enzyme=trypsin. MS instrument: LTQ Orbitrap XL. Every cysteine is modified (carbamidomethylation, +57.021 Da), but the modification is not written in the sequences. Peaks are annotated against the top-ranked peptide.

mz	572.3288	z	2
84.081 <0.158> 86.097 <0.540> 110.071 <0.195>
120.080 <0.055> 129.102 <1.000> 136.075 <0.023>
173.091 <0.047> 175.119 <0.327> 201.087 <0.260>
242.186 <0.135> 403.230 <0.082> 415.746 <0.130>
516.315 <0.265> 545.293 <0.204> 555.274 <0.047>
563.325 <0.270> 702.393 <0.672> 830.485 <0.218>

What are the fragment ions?
y1+ +R 175.119
y3+ +LD 403.230
y4+ +I 516.315
y5+ +W 702.393
y6+ +K 830.485
y6++ 415.746
b2+ +EA 201.087
a2+ 173.091
precursor-H2O++ 563.325
int. LK 242.186
K-NH3 immonium 84.081
L/I immonium 86.097

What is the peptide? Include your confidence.
EALKWILDR (confidence 0.99)

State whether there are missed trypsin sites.
The missed-cleavage count is 1, with no cut after K4.

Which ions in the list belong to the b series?
b2.

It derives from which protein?
Arginine deiminase (arcA, Q88P52), residues 84 to 92.